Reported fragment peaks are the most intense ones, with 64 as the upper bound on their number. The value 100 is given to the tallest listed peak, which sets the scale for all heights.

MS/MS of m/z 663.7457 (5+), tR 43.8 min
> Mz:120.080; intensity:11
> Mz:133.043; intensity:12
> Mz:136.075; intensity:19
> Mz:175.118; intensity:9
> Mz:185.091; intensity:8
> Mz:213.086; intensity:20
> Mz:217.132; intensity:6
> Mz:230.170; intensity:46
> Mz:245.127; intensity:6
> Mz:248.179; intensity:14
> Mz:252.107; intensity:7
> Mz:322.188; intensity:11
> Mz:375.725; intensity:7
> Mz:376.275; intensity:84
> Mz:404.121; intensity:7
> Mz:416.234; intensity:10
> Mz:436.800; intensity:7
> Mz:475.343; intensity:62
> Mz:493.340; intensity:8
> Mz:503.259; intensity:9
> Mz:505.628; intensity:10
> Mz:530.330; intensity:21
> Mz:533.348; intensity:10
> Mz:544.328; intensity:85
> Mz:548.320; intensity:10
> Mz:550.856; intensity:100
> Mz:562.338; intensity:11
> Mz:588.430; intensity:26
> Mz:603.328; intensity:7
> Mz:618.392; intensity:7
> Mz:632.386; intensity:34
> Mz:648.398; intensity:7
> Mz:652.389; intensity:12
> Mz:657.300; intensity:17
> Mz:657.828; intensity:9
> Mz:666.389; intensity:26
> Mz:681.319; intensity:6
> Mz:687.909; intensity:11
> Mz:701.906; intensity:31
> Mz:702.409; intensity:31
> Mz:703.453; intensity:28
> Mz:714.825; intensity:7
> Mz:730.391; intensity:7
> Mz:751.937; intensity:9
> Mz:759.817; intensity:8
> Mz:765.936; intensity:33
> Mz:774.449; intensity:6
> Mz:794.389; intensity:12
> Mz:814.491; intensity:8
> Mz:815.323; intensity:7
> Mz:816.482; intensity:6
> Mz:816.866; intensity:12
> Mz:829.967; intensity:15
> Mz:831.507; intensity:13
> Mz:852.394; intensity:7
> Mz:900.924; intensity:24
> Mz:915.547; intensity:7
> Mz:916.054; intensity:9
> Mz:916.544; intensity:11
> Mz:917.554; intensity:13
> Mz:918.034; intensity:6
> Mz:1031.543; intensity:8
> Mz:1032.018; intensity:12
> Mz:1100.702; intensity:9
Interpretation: [TMT6plex]-K[TMT6plex]LTALDYHNPAGFN[Deamidated]C[Carbamidomethyl]K[TMT6plex]DETEFR
Match confidence: medium, 80%
Competing matches: none
Observed mass: 3313.692 Da
Annotation:
  120.080 F immonium
  133.043 C(cam) immonium
  136.075 Y immonium
  175.118 y1
  230.170 tag ion
  322.188 y2
  436.800 b4^2+
  493.340 b5^2+
  505.628 b9^3+
  550.856 b6^2+
  632.386 b7^2+
  681.319 y5
  714.825 y9^2+
  816.866 y11^2+
  852.394 y12^2+
  900.924 y13^2+
  1100.702 b6

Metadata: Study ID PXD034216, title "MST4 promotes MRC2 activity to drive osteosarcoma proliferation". This one is from Homo sapiens. Digestion was done with trypsin. Tandem mass spectra were obtained on Orbitrap Fusion by means of HCD fragmentation.